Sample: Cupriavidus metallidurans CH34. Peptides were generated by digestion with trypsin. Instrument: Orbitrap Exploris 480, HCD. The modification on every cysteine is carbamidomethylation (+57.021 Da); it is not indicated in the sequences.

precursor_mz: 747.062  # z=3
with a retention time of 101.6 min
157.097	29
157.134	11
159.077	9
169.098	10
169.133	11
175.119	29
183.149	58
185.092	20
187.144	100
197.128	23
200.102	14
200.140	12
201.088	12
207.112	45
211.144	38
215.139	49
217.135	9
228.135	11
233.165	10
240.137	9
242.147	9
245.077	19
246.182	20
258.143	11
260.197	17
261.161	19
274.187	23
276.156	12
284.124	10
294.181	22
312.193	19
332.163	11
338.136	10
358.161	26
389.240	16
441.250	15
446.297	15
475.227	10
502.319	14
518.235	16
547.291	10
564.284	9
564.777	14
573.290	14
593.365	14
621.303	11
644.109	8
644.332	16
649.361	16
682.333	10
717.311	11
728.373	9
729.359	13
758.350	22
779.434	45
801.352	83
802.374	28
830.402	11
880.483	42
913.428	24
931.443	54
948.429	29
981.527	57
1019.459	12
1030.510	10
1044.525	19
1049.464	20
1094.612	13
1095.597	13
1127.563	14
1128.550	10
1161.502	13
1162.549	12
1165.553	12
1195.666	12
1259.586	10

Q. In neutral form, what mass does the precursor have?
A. 2238.164 Da, which is the difference m/z − 1.00728 multiplied by 3.

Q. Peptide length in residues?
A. It has 20 residues.

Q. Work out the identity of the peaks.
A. 187.144 [a2]; 197.128 [b2-18]; 215.139 [b2]; 260.197 [y2]; 446.297 [y4]; 564.284 [b10-18^2+]; 564.777 [b10-17^2+]; 573.290 [b10^2+]; 593.365 [y5]; 779.434 [y7]; 880.483 [y8]; 913.428 [b8-18]; 931.443 [b8]; 981.527 [y9]; 1044.525 [b9]; 1094.612 [y10]; 1127.563 [b10-18]; 1128.550 [b10-17]; 1195.666 [y11]

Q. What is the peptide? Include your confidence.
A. TLTKNDEEITLTTGEFSVLK - 99%

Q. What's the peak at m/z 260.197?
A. m/z 260.197 is assigned as y2, that is, the last 2 residues (LK), charge 1+.

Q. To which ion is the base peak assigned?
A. Ion: a2. m/z: 187.144. Corresponds to the first 2 residues (TL), charge 1+, minus CO.

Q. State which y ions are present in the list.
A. y2, y4, y5, y7, y8, y9, y10 and y11.

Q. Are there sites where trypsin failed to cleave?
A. The chain stayed uncut after K4, which makes 1.